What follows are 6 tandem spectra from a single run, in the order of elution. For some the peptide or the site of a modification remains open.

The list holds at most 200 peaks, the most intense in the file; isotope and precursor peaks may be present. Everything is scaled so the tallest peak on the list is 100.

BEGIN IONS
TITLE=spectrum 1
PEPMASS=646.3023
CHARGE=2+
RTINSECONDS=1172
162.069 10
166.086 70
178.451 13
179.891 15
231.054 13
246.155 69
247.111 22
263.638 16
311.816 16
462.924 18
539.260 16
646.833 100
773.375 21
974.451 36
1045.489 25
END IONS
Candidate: VM(ox)ANSDTPVDAR (very likely, 90%)
Backbone bonds with an ion: 4 of 11
Neutral mass: 1290.590 Da
What each peak is:
246.155 y2
247.111 b2
773.375 y7
974.451 y9
1045.489 y10

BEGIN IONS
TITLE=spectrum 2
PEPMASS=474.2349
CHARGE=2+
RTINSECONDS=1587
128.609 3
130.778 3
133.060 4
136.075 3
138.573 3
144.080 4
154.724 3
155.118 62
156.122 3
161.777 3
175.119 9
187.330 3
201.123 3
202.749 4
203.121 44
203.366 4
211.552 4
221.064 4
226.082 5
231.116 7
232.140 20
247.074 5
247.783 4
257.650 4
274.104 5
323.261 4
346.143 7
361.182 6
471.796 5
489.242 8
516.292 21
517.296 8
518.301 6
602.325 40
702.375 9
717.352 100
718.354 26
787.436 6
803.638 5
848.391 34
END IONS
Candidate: VMDLQEGR (near certain, 99%)
Backbone bonds with an ion: 7 of 7
Neutral mass: 946.455 Da
What each peak is:
175.119 y1
203.121 a2
231.116 b2
232.140 y2
247.074 internal MD
346.143 b3
361.182 y3
489.242 y4
602.325 y5
717.352 y6
718.354 y6+i
848.391 y7

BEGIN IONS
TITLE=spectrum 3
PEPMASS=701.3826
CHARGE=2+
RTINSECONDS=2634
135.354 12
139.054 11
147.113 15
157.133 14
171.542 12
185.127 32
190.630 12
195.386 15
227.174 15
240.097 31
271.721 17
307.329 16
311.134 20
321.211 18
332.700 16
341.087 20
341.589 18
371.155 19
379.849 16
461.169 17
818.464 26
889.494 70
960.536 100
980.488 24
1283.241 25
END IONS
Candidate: LAEQAAAVSETALK (very likely, 90%)
Backbone bonds with an ion: 5 of 13
Neutral mass: 1400.751 Da
What each peak is:
147.113 y1
157.133 a2
185.127 b2
818.464 y8
889.494 y9
960.536 y10

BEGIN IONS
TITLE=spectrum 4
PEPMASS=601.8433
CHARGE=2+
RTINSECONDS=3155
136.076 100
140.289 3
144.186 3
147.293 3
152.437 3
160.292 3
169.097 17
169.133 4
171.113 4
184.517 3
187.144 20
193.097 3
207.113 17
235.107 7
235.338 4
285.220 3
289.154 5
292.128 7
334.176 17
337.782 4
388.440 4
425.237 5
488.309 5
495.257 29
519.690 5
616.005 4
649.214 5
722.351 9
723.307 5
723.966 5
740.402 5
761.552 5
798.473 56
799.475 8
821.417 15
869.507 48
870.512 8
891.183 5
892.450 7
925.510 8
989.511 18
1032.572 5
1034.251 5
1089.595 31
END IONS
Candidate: IGYAGGPVEVIK (very likely, 90%)
Backbone bonds with an ion: 5 of 11
Neutral mass: 1201.672 Da
What each peak is:
136.076 immonium Y
171.113 b2
207.113 internal YA-CO
235.107 internal YA
292.128 internal GYA
334.176 b3
425.237 internal PVEV
488.309 y4
798.473 y8
799.475 y8+i
869.507 y9
870.512 y9+i
1032.572 y10
1089.595 y11

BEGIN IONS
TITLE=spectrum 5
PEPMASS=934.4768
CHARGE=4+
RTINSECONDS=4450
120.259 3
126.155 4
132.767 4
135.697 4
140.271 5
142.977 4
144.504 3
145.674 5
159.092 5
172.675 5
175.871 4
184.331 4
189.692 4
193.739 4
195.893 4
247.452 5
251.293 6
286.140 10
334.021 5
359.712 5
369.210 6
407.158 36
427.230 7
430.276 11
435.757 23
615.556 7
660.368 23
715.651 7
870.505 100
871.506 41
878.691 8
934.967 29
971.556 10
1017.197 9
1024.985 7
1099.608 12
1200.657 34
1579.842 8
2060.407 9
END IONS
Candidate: LGDEGVDLVVTHM(ox)SGIM(ox)SHPVQTVTGATPLTEAIAR (toss-up, 60%)
Neutral mass: 3733.878 Da
What each peak is:
286.140 b3
430.276 y4
435.757 y8²⁺
660.368 y6
870.505 y8
871.506 y8+i
971.556 y9
1017.197 y29³⁺
1099.608 y11
1200.657 y12

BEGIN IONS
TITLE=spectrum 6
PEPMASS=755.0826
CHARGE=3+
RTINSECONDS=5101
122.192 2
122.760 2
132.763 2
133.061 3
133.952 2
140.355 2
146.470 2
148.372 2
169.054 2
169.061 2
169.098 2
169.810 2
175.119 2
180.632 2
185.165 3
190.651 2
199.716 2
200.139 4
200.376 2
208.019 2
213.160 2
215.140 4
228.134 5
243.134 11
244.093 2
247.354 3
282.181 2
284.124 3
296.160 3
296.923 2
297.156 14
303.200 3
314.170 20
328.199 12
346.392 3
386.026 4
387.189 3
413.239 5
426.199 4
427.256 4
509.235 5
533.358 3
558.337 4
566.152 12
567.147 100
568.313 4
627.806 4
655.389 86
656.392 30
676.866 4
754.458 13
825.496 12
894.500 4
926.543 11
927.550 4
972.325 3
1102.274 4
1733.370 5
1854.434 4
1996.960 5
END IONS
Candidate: ELAIVADSLPAQETAVPLAQAR (very likely, 90%)
Backbone bonds with an ion: 8 of 21
Neutral mass: 2262.226 Da
What each peak is:
169.098 internal PA
175.119 y1
185.165 internal IV-CO
213.160 internal IV
215.140 a2
243.134 b2
282.181 internal LPA
296.160 b3-H2O
297.156 internal PAQ
314.170 b3
328.199 y6²⁺
387.189 internal ADSL
426.199 internal PAQE
427.256 b4
558.337 y5
655.389 y6
656.392 y6+i
825.496 y8
894.500 b9-H2O
926.543 y9
927.550 y9+i

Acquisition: Organism(s): Candidatus Thiodictyon syntrophicum str. Cad16. Purple sulfur bacterium str. Cad16T cultures were incubated in dialysis bags in the Lake Cadagno chemocline for three months. Samples were taken during day (light) and night (dark) to compare the proteome by label-free quantitative proteomics. Cell pellets lysed in sodium deoxycholate, sonicated, digested with iST kit; nanoLC C18 column, Q Exactive DDA, label-free quantification with MaxQuant. Enzyme used for proteolysis: trypsin. The instrument was Q Exactive, and the fragmentation method was HCD.